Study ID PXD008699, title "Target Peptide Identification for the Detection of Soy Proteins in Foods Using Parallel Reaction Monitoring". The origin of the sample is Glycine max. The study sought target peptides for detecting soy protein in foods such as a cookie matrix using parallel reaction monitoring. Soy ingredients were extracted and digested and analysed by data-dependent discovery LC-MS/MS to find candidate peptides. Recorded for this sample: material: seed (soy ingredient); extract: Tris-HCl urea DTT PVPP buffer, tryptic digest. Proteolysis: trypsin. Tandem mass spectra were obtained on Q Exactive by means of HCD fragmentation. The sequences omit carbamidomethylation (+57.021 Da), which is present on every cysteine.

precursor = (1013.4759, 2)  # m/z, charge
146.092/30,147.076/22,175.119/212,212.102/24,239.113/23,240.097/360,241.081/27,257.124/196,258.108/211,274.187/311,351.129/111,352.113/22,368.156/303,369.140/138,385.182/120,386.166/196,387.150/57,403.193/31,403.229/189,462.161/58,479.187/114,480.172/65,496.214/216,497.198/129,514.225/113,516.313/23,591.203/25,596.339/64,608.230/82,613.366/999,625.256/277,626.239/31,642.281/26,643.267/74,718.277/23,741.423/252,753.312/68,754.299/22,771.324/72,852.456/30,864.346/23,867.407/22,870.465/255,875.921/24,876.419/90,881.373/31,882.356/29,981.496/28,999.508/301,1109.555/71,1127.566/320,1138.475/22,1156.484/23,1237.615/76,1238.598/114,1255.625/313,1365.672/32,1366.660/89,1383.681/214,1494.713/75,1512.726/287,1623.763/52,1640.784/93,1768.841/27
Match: EQQQEQQQEEQPLEVR - 0.99
Modifications: none; Elemental formula: C82H132N26O34; Precursor error: -1.3 ppm; Intensity explained: 91%; Cleavages seen: 14 of 15; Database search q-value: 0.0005; Precursor neutral mass: 2024.937 Da; Residues the ladder does not order: E1-Q2
Annotation:
146.092/30 = none,147.076/22 = none,175.119/212 = y1,212.102/24 = none,239.113/23 = none,240.097/360 = b2-H2O,241.081/27 = b2-NH3,257.124/196 = internal QQ,258.108/211 = b2,274.187/311 = y2,351.129/111 = none,352.113/22 = none,368.156/303 = b3-H2O,369.140/138 = b3-NH3,385.182/120 = internal QQQ,386.166/196 = b3,387.150/57 = internal QEE,403.193/31 = none,403.229/189 = y3,462.161/58 = none,479.187/114 = none,480.172/65 = none,496.214/216 = b4-H2O,497.198/129 = b4-NH3,514.225/113 = b4,516.313/23 = y4,591.203/25 = none,596.339/64 = y5-NH3,608.230/82 = none,613.366/999 = y5,625.256/277 = b5-H2O,626.239/31 = b5-NH3,642.281/26 = none,643.267/74 = b5,718.277/23 = none,741.423/252 = y6,753.312/68 = b6-H2O,754.299/22 = b6-NH3,771.324/72 = b6,852.456/30 = y7-H2O,864.346/23 = none,867.407/22 = none,870.465/255 = y7,875.921/24 = y14-H2O++,876.419/90 = y14-NH3++,881.373/31 = b7-H2O,882.356/29 = b7-NH3,981.496/28 = y8-H2O,999.508/301 = y8,1109.555/71 = y9-H2O,1127.566/320 = y9,1138.475/22 = b9-H2O,1156.484/23 = b9,1237.615/76 = y10-H2O,1238.598/114 = y10-NH3,1255.625/313 = y10,1365.672/32 = y11-H2O,1366.660/89 = y11-NH3,1383.681/214 = y11,1494.713/75 = y12-H2O,1512.726/287 = y12,1623.763/52 = y13-NH3,1640.784/93 = y13,1768.841/27 = y14